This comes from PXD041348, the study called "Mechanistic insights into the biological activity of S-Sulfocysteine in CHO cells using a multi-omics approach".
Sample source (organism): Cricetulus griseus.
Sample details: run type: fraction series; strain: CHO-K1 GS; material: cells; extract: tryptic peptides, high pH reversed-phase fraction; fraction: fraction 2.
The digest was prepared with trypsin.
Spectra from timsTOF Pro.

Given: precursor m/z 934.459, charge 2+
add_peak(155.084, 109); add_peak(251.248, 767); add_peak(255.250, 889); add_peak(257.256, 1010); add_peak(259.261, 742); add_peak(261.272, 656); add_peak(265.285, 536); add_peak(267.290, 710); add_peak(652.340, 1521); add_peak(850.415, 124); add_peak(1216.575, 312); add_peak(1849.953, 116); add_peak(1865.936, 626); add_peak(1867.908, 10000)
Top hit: [TMTpro]-AGWAC[Carbamidomethyl]PGPDPGPEPR, probability 60% / anything else, probability 40%
Neutral mass: 1866.903 Da
Assigned peaks:
652.340: y(6)
850.415: b(5)
1216.575: b(9)
1867.908: prec